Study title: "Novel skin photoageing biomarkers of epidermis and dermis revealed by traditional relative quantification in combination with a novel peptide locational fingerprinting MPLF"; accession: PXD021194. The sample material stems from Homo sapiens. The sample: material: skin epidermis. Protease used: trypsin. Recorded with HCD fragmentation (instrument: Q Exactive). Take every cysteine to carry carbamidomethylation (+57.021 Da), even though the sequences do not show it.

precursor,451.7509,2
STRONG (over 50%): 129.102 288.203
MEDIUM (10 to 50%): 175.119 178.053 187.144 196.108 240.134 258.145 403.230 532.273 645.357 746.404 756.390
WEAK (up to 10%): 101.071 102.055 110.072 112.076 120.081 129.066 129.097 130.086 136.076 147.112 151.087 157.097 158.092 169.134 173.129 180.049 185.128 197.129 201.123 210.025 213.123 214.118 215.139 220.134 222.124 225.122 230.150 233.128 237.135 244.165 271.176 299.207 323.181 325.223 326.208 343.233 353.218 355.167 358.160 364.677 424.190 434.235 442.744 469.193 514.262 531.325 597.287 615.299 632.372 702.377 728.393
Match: KEIEDIR, 0.50 or KEIEDLR, 0.50
Leucine and isoleucine cannot be told apart here.
Observed mass: 901.487 Da
Assigned peaks for the leading candidate: 102.055 is imm E, 158.092 is y1-NH3, 175.119 is y1, 230.150 is a2, 240.134 is b2-H2O, 258.145 is b2, 271.176 is y2-NH3, 288.203 is y2, 323.181 is y5(2+), 343.233 is a3, 353.218 is b3-H2O, 358.160 is internal IED, 403.230 is y3, 442.744 is precursor-H2O(2+), 514.262 is y4-H2O, 532.273 is y4, 597.287 is b5-H2O, 615.299 is b5, 645.357 is y5, 756.390 is y6-H2O